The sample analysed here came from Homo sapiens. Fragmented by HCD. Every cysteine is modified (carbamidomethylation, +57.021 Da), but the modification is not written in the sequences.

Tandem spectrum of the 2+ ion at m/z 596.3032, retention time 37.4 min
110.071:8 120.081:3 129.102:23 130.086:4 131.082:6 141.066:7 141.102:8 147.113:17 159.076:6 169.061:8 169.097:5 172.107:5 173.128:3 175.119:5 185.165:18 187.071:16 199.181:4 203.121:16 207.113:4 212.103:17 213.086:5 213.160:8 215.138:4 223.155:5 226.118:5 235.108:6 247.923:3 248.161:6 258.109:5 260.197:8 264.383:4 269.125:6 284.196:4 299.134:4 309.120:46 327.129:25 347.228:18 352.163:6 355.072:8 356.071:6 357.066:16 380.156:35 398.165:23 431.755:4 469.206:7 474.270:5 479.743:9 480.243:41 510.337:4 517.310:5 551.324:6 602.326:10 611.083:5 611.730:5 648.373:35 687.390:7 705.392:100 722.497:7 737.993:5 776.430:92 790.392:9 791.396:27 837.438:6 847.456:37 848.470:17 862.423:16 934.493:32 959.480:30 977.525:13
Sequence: Q[+0.9840]GASAAGPGFSLK
Estimated confidence: 99%
PTMs: deamidation on Q1
Molecular formula: C52H82N14O18
Monoisotopic mass: 1190.5932 Da
Mass error: -1.1 ppm
Intensity explained: 47%
Measured neutral mass: 1190.592 Da
Ions assigned:
| m/z | ion |
|---|---|
| 120.081 | F immonium |
| 129.102 | y1-H2O |
| 130.086 | y1-NH3 |
| 147.113 | y1 |
| 159.076 | a2 |
| 169.061 | b2-H2O |
| 187.071 | b2 |
| 207.113 | int(FS-CO) |
| 212.103 | int(GPG) |
| 226.118 | int(AGP) |
| 235.108 | int(FS) |
| 258.109 | b3 |
| 260.197 | y2 |
| 327.129 | b4-H2O |
| 347.228 | y3 |
| 398.165 | b5-H2O |
| 469.206 | b6-H2O |
| 551.324 | y5 |
| 648.373 | y6 |
| 705.392 | y7 |
| 776.430 | y8 |
| 934.493 | y10 |